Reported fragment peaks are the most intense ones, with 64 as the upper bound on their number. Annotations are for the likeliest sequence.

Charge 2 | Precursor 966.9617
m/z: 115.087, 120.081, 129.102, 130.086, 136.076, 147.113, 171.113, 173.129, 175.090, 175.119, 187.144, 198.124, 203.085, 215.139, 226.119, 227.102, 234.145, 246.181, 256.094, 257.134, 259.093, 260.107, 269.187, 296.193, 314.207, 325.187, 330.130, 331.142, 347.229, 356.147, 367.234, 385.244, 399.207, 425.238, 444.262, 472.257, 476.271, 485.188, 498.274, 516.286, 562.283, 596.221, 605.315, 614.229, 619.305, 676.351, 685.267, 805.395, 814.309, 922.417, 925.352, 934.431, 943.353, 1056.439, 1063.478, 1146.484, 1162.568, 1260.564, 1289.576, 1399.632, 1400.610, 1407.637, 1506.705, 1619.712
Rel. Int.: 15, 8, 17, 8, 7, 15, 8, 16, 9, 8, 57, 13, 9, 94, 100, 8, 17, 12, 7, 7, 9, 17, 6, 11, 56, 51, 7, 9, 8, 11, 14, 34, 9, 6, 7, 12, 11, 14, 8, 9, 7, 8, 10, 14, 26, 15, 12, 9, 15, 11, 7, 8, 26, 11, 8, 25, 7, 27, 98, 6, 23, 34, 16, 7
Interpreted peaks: 147.113 is y1 | 234.145 is y2 | 347.229 is y3 | 476.271 is y4 | 605.315 is y5 | 676.351 is y6 | 805.395 is y7 | 934.431 is y8 | 1063.478 is y9 | 1289.576 is y11 | 1619.712 is y14 | 215.139 is b2 | 314.207 is b3 | 385.244 is b4 | 516.286 is b5 | 129.102 is y1-18 | 130.086 is y1-17 | 1399.632 is y12-18 | 1400.610 is y12-17 | 367.234 is b4-18 | 498.274 is b5-18 | 187.144 is a2 | 171.113 is internal-VA | 175.090 is internal-AM-28 | 198.124 is internal-QP-28 | 203.085 is internal-AM | 226.119 is internal-QP | 227.102 is internal-PE | 259.093 is internal-EE | 260.107 is internal-MQ | 330.130 is internal-EEA | 331.142 is internal-AMQ | 356.147 is internal-PEE | 485.188 is internal-PEEE | 614.229 is internal-PEEEE | 685.267 is internal-PEEEEA
Call: TLVAMQPEEEEAEEISK
Assignment confidence: 0.99
Modifications: none; Chemical formula: C81H133N19O33S; Calculated monoisotopic mass: 1931.9034 Da; Precursor error: +2.8 ppm; Explained intensity: 66%; Cleavages seen: 14 of 16; Protein match: Splicing factor 45 (LOC118279090, A0A2H1VNE7); Position in protein: 148-164; Measured neutral mass: 1931.909 Da; Stretches of unproven order: T1-L2, P7-E8

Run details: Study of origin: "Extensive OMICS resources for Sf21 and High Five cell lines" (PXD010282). Species in the dataset: Spodoptera frugiperda and Trichoplusia ni. Enzyme: trypsin. Processing: isotope clusters collapsed and converted to charge 1; other peaks left as measured.